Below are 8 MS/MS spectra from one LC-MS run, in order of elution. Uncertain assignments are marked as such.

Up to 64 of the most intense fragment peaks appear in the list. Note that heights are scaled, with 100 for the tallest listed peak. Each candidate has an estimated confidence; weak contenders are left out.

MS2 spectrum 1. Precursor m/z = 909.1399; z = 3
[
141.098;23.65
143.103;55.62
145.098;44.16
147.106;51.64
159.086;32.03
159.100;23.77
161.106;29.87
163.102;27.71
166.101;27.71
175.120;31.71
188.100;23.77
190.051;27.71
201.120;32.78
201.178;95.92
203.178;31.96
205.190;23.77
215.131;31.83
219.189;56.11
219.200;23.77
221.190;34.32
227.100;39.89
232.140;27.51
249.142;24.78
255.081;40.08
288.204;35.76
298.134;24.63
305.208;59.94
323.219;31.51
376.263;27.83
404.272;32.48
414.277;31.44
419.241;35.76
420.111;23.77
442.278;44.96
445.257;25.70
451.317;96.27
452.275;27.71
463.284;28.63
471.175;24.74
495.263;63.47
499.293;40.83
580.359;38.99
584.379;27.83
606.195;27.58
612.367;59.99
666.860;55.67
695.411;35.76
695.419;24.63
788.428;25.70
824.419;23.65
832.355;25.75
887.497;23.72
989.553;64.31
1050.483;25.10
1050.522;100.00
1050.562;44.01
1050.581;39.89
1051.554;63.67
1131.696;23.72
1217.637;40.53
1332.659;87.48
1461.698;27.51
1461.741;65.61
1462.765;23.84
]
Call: (itraq8)-HGITFELDDELVPEEDEK(itraq8) at M+2, almost certain
Share of listed intensity explained: 31%
Annotated peaks:
[
141.098;23.65 ?
143.103;55.62 ?
145.098;44.16 ?
147.106;51.64 ?
159.086;32.03 ?
159.100;23.77 ?
161.106;29.87 ?
163.102;27.71 ?
166.101;27.71 ?
175.120;31.71 ?
188.100;23.77 ?
190.051;27.71 ?
201.120;32.78 ?
201.178;95.92 ?
203.178;31.96 ?
205.190;23.77 ?
215.131;31.83 ?
219.189;56.11 ?
219.200;23.77 ?
221.190;34.32 ?
227.100;39.89 ?
232.140;27.51 ?
249.142;24.78 ?
255.081;40.08 ?
288.204;35.76 ?
298.134;24.63 ?
305.208;59.94 ?
323.219;31.51 ?
376.263;27.83 ?
404.272;32.48 ?
414.277;31.44 a1
419.241;35.76 ?
420.111;23.77 ?
442.278;44.96 b1
445.257;25.70 ?
451.317;96.27 y1
452.275;27.71 ?
463.284;28.63 ?
471.175;24.74 ?
495.263;63.47 b6 2+
499.293;40.83 b2
580.359;38.99 y2
584.379;27.83 a3
606.195;27.58 ?
612.367;59.99 b3
666.860;55.67 ?
695.411;35.76 b4-H2O
695.419;24.63 ?
788.428;25.70 ?
824.419;23.65 y4
832.355;25.75 ?
887.497;23.72 ?
989.553;64.31 b6
1050.483;25.10 ?
1050.522;100.00 y6
1050.562;44.01 ?
1050.581;39.89 ?
1051.554;63.67 ?
1131.696;23.72 ?
1217.637;40.53 b8
1332.659;87.48 b9
1461.698;27.51 b10
1461.741;65.61 ?
1462.765;23.84 ?
]

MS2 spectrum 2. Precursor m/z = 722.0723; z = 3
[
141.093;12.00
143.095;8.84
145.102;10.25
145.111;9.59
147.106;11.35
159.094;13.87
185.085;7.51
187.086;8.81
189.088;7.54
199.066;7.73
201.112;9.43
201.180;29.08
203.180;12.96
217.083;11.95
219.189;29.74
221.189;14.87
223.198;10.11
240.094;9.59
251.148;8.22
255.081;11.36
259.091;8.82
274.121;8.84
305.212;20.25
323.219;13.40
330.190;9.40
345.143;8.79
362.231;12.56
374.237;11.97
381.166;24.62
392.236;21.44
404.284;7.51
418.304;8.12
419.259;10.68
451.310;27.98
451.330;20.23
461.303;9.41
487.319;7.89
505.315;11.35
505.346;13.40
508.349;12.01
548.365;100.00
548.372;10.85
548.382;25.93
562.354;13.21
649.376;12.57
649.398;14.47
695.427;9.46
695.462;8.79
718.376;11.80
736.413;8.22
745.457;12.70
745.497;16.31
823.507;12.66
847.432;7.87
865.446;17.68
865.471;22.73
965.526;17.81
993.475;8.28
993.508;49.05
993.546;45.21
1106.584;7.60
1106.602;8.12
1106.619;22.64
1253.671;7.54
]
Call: (itraq8)-SLGSSEQIFSGAFPK(itraq8) at M+1, almost certain
Share of listed intensity explained: 23%
Annotated peaks:
[
141.093;12.00 ?
143.095;8.84 ?
145.102;10.25 ?
145.111;9.59 ?
147.106;11.35 ?
159.094;13.87 ?
185.085;7.51 ?
187.086;8.81 ?
189.088;7.54 ?
199.066;7.73 ?
201.112;9.43 ?
201.180;29.08 ?
203.180;12.96 ?
217.083;11.95 ?
219.189;29.74 ?
221.189;14.87 ?
223.198;10.11 ?
240.094;9.59 ?
251.148;8.22 ?
255.081;11.36 ?
259.091;8.82 ?
274.121;8.84 ?
305.212;20.25 tag ion
323.219;13.40 ?
330.190;9.40 ?
345.143;8.79 ?
362.231;12.56 ?
374.237;11.97 ?
381.166;24.62 ?
392.236;21.44 ?
404.284;7.51 ?
418.304;8.12 ?
419.259;10.68 ?
451.310;27.98 y1
451.330;20.23 ?
461.303;9.41 ?
487.319;7.89 b2-H2O
505.315;11.35 ?
505.346;13.40 ?
508.349;12.01 ?
548.365;100.00 ?
548.372;10.85 y2
548.382;25.93 ?
562.354;13.21 b3
649.376;12.57 b4
649.398;14.47 ?
695.427;9.46 y3
695.462;8.79 ?
718.376;11.80 ?
736.413;8.22 b5
745.457;12.70 ?
745.497;16.31 ?
823.507;12.66 y5
847.432;7.87 b6-H2O
865.446;17.68 b6
865.471;22.73 ?
965.526;17.81 a7
993.475;8.28 ?
993.508;49.05 b7
993.546;45.21 ?
1106.584;7.60 ?
1106.602;8.12 b8
1106.619;22.64 ?
1253.671;7.54 b9
]

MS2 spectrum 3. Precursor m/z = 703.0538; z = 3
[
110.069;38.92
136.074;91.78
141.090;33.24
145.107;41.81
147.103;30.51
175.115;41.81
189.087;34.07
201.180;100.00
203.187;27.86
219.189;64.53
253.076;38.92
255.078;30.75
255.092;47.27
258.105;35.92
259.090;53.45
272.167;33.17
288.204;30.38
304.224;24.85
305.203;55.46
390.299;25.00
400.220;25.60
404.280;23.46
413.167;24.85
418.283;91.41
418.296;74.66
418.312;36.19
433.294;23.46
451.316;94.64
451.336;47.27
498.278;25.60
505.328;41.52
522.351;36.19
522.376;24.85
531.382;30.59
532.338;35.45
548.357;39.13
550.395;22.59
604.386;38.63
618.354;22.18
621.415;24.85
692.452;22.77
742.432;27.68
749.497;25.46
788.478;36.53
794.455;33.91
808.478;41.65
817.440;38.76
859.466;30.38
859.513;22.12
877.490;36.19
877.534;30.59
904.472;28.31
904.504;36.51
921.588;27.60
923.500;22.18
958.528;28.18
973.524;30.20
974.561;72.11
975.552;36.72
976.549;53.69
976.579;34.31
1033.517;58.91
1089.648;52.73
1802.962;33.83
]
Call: (itraq8)-LIQEEGVESLSEAELR at M+1, almost certain
Share of listed intensity explained: 14%
Annotated peaks:
[
110.069;38.92 ?
136.074;91.78 ?
141.090;33.24 ?
145.107;41.81 ?
147.103;30.51 ?
175.115;41.81 ?
189.087;34.07 ?
201.180;100.00 ?
203.187;27.86 ?
219.189;64.53 ?
253.076;38.92 ?
255.078;30.75 ?
255.092;47.27 ?
258.105;35.92 ?
259.090;53.45 ?
272.167;33.17 ?
288.204;30.38 y2
304.224;24.85 ?
305.203;55.46 ?
390.299;25.00 a1
400.220;25.60 y3-NH3
404.280;23.46 ?
413.167;24.85 ?
418.283;91.41 ?
418.296;74.66 b1
418.312;36.19 ?
433.294;23.46 ?
451.316;94.64 ?
451.336;47.27 ?
498.278;25.60 ?
505.328;41.52 ?
522.351;36.19 ?
522.376;24.85 ?
531.382;30.59 b2
532.338;35.45 ?
548.357;39.13 ?
550.395;22.59 ?
604.386;38.63 ?
618.354;22.18 ?
621.415;24.85 ?
692.452;22.77 ?
742.432;27.68 ?
749.497;25.46 ?
788.478;36.53 b4
794.455;33.91 ?
808.478;41.65 ?
817.440;38.76 y7
859.466;30.38 ?
859.513;22.12 ?
877.490;36.19 ?
877.534;30.59 ?
904.472;28.31 y8
904.504;36.51 ?
921.588;27.60 ?
923.500;22.18 ?
958.528;28.18 ?
973.524;30.20 ?
974.561;72.11 ?
975.552;36.72 ?
976.549;53.69 ?
976.579;34.31 ?
1033.517;58.91 y9
1089.648;52.73 ?
1802.962;33.83 ?
]

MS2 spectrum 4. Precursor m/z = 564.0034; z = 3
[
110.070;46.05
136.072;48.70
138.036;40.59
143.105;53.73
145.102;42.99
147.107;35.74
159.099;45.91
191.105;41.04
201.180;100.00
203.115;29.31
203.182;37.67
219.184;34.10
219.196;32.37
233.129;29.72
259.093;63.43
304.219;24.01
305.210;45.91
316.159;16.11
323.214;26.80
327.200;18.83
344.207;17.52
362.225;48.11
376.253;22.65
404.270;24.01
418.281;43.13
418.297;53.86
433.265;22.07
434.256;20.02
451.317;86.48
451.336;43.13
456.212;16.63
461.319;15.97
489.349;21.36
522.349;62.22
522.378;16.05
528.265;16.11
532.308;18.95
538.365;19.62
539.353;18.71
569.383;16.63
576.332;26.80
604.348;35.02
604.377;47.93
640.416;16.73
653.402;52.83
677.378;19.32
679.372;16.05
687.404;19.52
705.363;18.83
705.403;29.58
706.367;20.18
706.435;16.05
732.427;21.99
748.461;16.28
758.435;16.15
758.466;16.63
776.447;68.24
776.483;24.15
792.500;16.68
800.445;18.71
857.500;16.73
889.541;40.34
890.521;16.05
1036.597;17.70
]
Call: (itraq8)-LADTALFMAK(itraq8) at M+1, almost certain
Share of listed intensity explained: 25%
Annotated peaks:
[
110.070;46.05 ?
136.072;48.70 ?
138.036;40.59 ?
143.105;53.73 ?
145.102;42.99 ?
147.107;35.74 ?
159.099;45.91 ?
191.105;41.04 ?
201.180;100.00 ?
203.115;29.31 ?
203.182;37.67 ?
219.184;34.10 ?
219.196;32.37 ?
233.129;29.72 ?
259.093;63.43 ?
304.219;24.01 ?
305.210;45.91 tag ion
316.159;16.11 ?
323.214;26.80 ?
327.200;18.83 y3 2+
344.207;17.52 ?
362.225;48.11 ?
376.253;22.65 ?
404.270;24.01 ?
418.281;43.13 ?
418.297;53.86 b1
433.265;22.07 ?
434.256;20.02 ?
451.317;86.48 y1
451.336;43.13 ?
456.212;16.63 ?
461.319;15.97 ?
489.349;21.36 ?
522.349;62.22 y2
522.378;16.05 ?
528.265;16.11 ?
532.308;18.95 ?
538.365;19.62 ?
539.353;18.71 ?
569.383;16.63 ?
576.332;26.80 ?
604.348;35.02 ?
604.377;47.93 ?
640.416;16.73 ?
653.402;52.83 y3
677.378;19.32 ?
679.372;16.05 ?
687.404;19.52 b4-H2O
705.363;18.83 ?
705.403;29.58 b4
706.367;20.18 ?
706.435;16.05 ?
732.427;21.99 ?
748.461;16.28 ?
758.435;16.15 b5-H2O
758.466;16.63 ?
776.447;68.24 b5
776.483;24.15 ?
792.500;16.68 ?
800.445;18.71 ?
857.500;16.73 ?
889.541;40.34 b6
890.521;16.05 ?
1036.597;17.70 b7
]

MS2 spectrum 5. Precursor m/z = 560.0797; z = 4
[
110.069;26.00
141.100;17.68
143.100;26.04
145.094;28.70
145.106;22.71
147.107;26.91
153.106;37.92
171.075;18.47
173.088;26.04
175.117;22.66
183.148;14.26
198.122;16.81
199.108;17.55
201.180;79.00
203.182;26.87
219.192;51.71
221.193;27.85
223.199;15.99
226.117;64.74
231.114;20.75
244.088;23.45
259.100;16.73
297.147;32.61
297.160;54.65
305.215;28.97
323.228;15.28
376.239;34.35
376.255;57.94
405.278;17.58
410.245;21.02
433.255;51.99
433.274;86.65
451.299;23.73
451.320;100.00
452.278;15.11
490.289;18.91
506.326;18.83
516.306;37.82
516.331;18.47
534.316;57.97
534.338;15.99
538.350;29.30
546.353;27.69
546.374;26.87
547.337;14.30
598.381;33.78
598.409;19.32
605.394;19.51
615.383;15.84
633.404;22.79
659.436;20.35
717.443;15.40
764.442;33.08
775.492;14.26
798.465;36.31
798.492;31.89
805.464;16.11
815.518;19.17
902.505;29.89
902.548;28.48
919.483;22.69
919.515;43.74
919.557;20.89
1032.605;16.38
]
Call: (itraq8)-QLIDQVVSTALPESK(itraq8) at M+1, less likely or (itraq8)-QLIDQ(deam)VVSTALPESK(itraq8), less likely
The extra dalton could be deamidation or an isotope peak.
Annotated peaks (first sequence):
[
110.069;26.00 ?
141.100;17.68 ?
143.100;26.04 ?
145.094;28.70 ?
145.106;22.71 ?
147.107;26.91 ?
153.106;37.92 ?
171.075;18.47 ?
173.088;26.04 ?
175.117;22.66 ?
183.148;14.26 ?
198.122;16.81 ?
199.108;17.55 ?
201.180;79.00 ?
203.182;26.87 ?
219.192;51.71 ?
221.193;27.85 ?
223.199;15.99 ?
226.117;64.74 ?
231.114;20.75 ?
244.088;23.45 ?
259.100;16.73 ?
297.147;32.61 ?
297.160;54.65 ?
305.215;28.97 ?
323.228;15.28 ?
376.239;34.35 ?
376.255;57.94 ?
405.278;17.58 a1
410.245;21.02 ?
433.255;51.99 ?
433.274;86.65 b1
451.299;23.73 ?
451.320;100.00 y1
452.278;15.11 ?
490.289;18.91 ?
506.326;18.83 ?
516.306;37.82 y7-H2O 2+
516.331;18.47 ?
534.316;57.97 ?
534.338;15.99 ?
538.350;29.30 y2
546.353;27.69 b2
546.374;26.87 ?
547.337;14.30 ?
598.381;33.78 ?
598.409;19.32 ?
605.394;19.51 ?
615.383;15.84 ?
633.404;22.79 ?
659.436;20.35 b3
717.443;15.40 ?
764.442;33.08 y4
775.492;14.26 ?
798.465;36.31 ?
798.492;31.89 ?
805.464;16.11 ?
815.518;19.17 ?
902.505;29.89 y14 2+
902.548;28.48 ?
919.483;22.69 ?
919.515;43.74 ?
919.557;20.89 ?
1032.605;16.38 ?
]

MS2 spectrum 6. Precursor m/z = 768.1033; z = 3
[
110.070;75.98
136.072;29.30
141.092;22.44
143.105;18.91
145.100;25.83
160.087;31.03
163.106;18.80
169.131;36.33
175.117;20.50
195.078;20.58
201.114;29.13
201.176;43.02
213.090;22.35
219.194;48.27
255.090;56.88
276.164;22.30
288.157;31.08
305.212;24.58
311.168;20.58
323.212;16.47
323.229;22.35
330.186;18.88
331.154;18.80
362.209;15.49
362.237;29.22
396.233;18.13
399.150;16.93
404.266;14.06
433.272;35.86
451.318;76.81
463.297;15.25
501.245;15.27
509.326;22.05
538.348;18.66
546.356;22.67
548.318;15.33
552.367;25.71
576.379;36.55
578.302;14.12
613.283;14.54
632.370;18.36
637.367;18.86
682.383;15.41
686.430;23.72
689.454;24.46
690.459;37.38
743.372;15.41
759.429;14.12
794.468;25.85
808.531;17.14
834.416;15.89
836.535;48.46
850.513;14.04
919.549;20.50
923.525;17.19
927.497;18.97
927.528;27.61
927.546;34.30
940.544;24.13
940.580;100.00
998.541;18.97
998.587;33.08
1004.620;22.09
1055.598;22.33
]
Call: (itraq8)-QIGSLDVETIFQQSK(itraq8) at M+1, less likely or (itraq8)-QVPTSTPRQRSLGNSITR, less likely
The fragments do not clearly separate these candidates.
Annotated peaks (first sequence):
[
110.070;75.98 ?
136.072;29.30 ?
141.092;22.44 ?
143.105;18.91 ?
145.100;25.83 ?
160.087;31.03 ?
163.106;18.80 ?
169.131;36.33 ?
175.117;20.50 ?
195.078;20.58 ?
201.114;29.13 ?
201.176;43.02 ?
213.090;22.35 ?
219.194;48.27 ?
255.090;56.88 ?
276.164;22.30 ?
288.157;31.08 ?
305.212;24.58 tag ion
311.168;20.58 ?
323.212;16.47 ?
323.229;22.35 ?
330.186;18.88 ?
331.154;18.80 ?
362.209;15.49 ?
362.237;29.22 ?
396.233;18.13 ?
399.150;16.93 ?
404.266;14.06 ?
433.272;35.86 b1
451.318;76.81 y1
463.297;15.25 ?
501.245;15.27 ?
509.326;22.05 ?
538.348;18.66 y2
546.356;22.67 b2
548.318;15.33 ?
552.367;25.71 ?
576.379;36.55 ?
578.302;14.12 ?
613.283;14.54 ?
632.370;18.36 ?
637.367;18.86 ?
682.383;15.41 ?
686.430;23.72 ?
689.454;24.46 ?
690.459;37.38 ?
743.372;15.41 ?
759.429;14.12 ?
794.468;25.85 y4
808.531;17.14 ?
834.416;15.89 ?
836.535;48.46 ?
850.513;14.04 ?
919.549;20.50 ?
923.525;17.19 y5-H2O
927.497;18.97 ?
927.528;27.61 ?
927.546;34.30 ?
940.544;24.13 ?
940.580;100.00 ?
998.541;18.97 ?
998.587;33.08 ?
1004.620;22.09 ?
1055.598;22.33 ?
]

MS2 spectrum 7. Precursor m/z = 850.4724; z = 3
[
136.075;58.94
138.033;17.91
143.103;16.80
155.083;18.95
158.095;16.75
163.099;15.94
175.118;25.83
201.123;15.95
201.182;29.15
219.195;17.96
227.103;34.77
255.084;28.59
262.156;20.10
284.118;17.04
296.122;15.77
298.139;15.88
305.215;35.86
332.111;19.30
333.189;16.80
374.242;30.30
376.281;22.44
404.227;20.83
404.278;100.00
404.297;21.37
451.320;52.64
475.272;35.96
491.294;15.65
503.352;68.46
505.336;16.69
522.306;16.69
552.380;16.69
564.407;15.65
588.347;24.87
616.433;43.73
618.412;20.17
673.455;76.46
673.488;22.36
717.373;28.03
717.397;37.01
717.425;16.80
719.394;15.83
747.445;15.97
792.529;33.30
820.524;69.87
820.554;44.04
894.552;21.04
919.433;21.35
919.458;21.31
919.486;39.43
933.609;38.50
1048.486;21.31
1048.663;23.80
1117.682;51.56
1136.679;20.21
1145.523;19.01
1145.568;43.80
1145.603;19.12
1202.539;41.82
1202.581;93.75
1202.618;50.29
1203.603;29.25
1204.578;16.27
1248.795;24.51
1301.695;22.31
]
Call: (itraq8)-VVLGFLNSLVGPESDELAAASR at M+1, more likely than not or (itraq8)-VVLGFLN(deam)SLVGPESDELAAASR, less likely
The extra dalton could be deamidation or an isotope peak.
Annotated peaks (first sequence):
[
136.075;58.94 ?
138.033;17.91 ?
143.103;16.80 ?
155.083;18.95 ?
158.095;16.75 y1-NH3
163.099;15.94 ?
175.118;25.83 y1
201.123;15.95 ?
201.182;29.15 ?
219.195;17.96 ?
227.103;34.77 ?
255.084;28.59 ?
262.156;20.10 y2
284.118;17.04 ?
296.122;15.77 ?
298.139;15.88 ?
305.215;35.86 tag ion
332.111;19.30 int. ESD
333.189;16.80 y3
374.242;30.30 ?
376.281;22.44 a1
404.227;20.83 y4
404.278;100.00 b1
404.297;21.37 ?
451.320;52.64 ?
475.272;35.96 ?
491.294;15.65 ?
503.352;68.46 b2
505.336;16.69 ?
522.306;16.69 ?
552.380;16.69 ?
564.407;15.65 ?
588.347;24.87 y6
616.433;43.73 b3
618.412;20.17 ?
673.455;76.46 b4
673.488;22.36 ?
717.373;28.03 ?
717.397;37.01 y7
717.425;16.80 ?
719.394;15.83 ?
747.445;15.97 ?
792.529;33.30 a5
820.524;69.87 b5
820.554;44.04 ?
894.552;21.04 ?
919.433;21.35 ?
919.458;21.31 y9
919.486;39.43 ?
933.609;38.50 b6
1048.486;21.31 y10
1048.663;23.80 ?
1117.682;51.56 ?
1136.679;20.21 ?
1145.523;19.01 y11
1145.568;43.80 ?
1145.603;19.12 ?
1202.539;41.82 ?
1202.581;93.75 y12
1202.618;50.29 ?
1203.603;29.25 ?
1204.578;16.27 ?
1248.795;24.51 ?
1301.695;22.31 ?
]

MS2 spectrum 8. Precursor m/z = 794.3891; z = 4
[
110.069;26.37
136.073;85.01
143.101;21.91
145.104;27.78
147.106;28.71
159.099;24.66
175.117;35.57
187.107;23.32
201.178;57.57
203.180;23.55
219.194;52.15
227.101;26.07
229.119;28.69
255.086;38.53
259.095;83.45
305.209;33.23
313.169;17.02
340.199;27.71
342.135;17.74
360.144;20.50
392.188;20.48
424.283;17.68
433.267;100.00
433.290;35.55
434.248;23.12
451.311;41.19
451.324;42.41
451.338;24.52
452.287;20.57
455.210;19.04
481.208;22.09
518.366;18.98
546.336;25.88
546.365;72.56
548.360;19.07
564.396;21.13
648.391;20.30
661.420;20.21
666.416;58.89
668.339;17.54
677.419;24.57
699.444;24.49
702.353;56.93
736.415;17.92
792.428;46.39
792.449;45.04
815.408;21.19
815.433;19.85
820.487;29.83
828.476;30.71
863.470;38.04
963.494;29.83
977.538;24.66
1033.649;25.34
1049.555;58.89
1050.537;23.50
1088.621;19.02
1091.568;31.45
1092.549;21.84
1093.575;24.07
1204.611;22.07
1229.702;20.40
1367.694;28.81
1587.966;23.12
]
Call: (itraq8)-QLMDAADVDGN(deam)GSIDYIEFISATMHR, about even or (itraq8)-QLMDAADVDGNGSIDYIEFISATMHR at M+1, about even
The extra dalton could be deamidation or an isotope peak.
Annotated peaks (first sequence):
[
110.069;26.37 imm(H)
136.073;85.01 ?
143.101;21.91 ?
145.104;27.78 ?
147.106;28.71 ?
159.099;24.66 ?
175.117;35.57 y1
187.107;23.32 ?
201.178;57.57 ?
203.180;23.55 ?
219.194;52.15 ?
227.101;26.07 ?
229.119;28.69 ?
255.086;38.53 ?
259.095;83.45 ?
305.209;33.23 ?
313.169;17.02 ?
340.199;27.71 ?
342.135;17.74 ?
360.144;20.50 ?
392.188;20.48 ?
424.283;17.68 ?
433.267;100.00 b1
433.290;35.55 ?
434.248;23.12 ?
451.311;41.19 ?
451.324;42.41 ?
451.338;24.52 ?
452.287;20.57 ?
455.210;19.04 ?
481.208;22.09 ?
518.366;18.98 a2
546.336;25.88 ?
546.365;72.56 b2
548.360;19.07 ?
564.396;21.13 ?
648.391;20.30 ?
661.420;20.21 ?
666.416;58.89 ?
668.339;17.54 ?
677.419;24.57 ?
699.444;24.49 ?
702.353;56.93 ?
736.415;17.92 ?
792.428;46.39 b4
792.449;45.04 ?
815.408;21.19 y7
815.433;19.85 ?
820.487;29.83 ?
828.476;30.71 ?
863.470;38.04 b5
963.494;29.83 ?
977.538;24.66 ?
1033.649;25.34 ?
1049.555;58.89 ?
1050.537;23.50 ?
1088.621;19.02 ?
1091.568;31.45 ?
1092.549;21.84 ?
1093.575;24.07 ?
1204.611;22.07 y10
1229.702;20.40 ?
1367.694;28.81 y11
1587.966;23.12 ?
]

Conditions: Taxon: Arachis hypogaea. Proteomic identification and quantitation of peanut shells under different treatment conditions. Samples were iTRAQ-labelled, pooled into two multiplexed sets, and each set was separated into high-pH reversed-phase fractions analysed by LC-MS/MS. The sample: run type: fraction series; material: shell; extract: high-pH reversed-phase peptide fraction; itraq channels: mixed treatment conditions. Proteins were cut into peptides with trypsin. Run on TripleTOF 5600.